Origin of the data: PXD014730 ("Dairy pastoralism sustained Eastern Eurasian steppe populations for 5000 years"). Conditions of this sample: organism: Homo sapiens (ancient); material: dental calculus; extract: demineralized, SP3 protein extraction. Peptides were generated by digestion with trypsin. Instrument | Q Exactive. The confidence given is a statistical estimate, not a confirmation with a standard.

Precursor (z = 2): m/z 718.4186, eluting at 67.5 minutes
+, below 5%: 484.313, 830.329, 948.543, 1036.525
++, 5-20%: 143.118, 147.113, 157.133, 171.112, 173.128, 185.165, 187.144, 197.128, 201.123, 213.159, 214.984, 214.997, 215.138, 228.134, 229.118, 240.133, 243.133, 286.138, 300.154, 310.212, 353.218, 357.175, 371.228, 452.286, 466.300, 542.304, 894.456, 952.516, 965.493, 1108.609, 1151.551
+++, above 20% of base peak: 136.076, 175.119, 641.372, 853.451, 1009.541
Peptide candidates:
- ITLVGVPDVPGAAAR | near certain
Elemental formula: C64H110N18O19; Calculated mass: 1434.8195 Da; Precursor mass error: +2.2 ppm; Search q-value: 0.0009
Peak labels:
175.119: y1
542.304: y6
641.372: y7
853.451: y9
952.516: y10
1009.541: y11
1108.609: y12
215.138: b2
484.313: b5
197.128: b2-H2O
310.212: b3-H2O
466.300: b5-H2O
187.144: a2
185.165: internal LV-CO
213.159: internal LV
353.218: internal VGVP
371.228: internal TLVG